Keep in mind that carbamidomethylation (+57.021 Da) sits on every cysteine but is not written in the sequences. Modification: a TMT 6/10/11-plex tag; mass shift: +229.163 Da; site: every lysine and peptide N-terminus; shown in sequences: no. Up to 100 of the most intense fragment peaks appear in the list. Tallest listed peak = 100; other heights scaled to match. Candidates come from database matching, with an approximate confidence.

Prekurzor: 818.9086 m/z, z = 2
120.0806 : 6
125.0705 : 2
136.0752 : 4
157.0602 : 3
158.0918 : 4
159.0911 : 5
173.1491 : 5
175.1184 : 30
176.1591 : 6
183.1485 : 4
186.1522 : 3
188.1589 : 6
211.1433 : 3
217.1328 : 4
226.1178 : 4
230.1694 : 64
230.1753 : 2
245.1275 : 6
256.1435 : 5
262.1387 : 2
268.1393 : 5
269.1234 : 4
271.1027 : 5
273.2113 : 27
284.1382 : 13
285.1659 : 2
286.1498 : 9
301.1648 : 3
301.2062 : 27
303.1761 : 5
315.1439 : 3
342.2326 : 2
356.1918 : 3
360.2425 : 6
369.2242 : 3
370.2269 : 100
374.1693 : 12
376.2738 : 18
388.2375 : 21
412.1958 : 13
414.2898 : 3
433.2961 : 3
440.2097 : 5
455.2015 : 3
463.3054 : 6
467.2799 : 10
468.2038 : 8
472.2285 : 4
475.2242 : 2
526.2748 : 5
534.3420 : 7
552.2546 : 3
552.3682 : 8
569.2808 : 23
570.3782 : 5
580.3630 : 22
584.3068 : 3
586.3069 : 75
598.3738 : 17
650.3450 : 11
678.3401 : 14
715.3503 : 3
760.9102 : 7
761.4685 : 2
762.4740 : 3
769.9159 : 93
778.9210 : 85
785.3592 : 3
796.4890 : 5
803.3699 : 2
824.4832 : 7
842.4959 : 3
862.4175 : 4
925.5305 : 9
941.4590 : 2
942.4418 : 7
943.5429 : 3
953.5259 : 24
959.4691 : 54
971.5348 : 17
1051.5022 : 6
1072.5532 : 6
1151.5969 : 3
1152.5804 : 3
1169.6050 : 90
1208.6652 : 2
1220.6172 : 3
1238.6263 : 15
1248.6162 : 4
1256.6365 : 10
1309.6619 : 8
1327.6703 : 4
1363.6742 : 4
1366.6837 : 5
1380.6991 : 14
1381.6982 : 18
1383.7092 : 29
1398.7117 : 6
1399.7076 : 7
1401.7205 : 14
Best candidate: AS(ph)PLPFEPWQR
Probability correct: 99%
Modified residues: phosphorylation on S2; Formula: C71[13C]4H111N17[15N]O21P; Monoisotopic mass: 1635.8013 Da; Precursor error: +0.8 ppm; Bond coverage: 9 of 10; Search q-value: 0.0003; Organism: Homo sapiens; Observed mass: 1635.803 Da; Order not fixed by the main ion series: P8-W9
Peak labels: b_2-H3PO4 at 370.23, precursor-H3PO4^2+ at 769.92, y_9 at 1169.61, y_4 at 586.31, whole tag at 230.17, y_7 at 959.47, y_1 at 175.12, a_1 at 273.21, b_1 at 301.21, b_7-H3PO4 at 953.53, y_4-NH3 at 569.28, b_4-H3PO4 at 580.36, y_10-H3PO4 at 1238.63, b_4 at 678.34, int. PW at 284.14, int. PWQ at 412.20, int. PFE at 374.17, a_4 at 650.35, b_3-H3PO4 at 467.28, y_2-NH3 at 286.15, b_2 at 468.20, b_6-H3PO4 at 824.48, y_7-NH3 at 942.44, imm. F at 120.08, int. PF at 245.13, b_7 at 1051.50, y_8 at 1072.55, int. PW-CO at 256.14, y_2 at 303.18, imm. W at 159.09, a_2 at 440.21, int. PF-CO at 217.13, y_3-NH3 at 472.23, y_6 at 862.42, int. PL-CO at 183.15, y_1-NH3 at 158.09, y_9-NH3 at 1152.58, int. PFEPWQ at 785.36, y_5 at 715.35, y_9-H2O at 1151.60, int. WQ at 315.14, int. PL at 211.14, int. PLPFE at 584.31, y_2-H2O at 285.17, y_7-H2O at 941.46

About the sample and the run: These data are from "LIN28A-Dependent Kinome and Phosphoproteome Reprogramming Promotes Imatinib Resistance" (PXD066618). Taxon: Homo sapiens. Conditions of this sample: material: cells; medium: IMDM with GlutaMAX and 10% fetal bovine serum; extract: pSer/pThr phosphopeptides (Ti4+-IMAC). Digestion protease: trypsin. Instrument: Q Exactive Plus, HCD.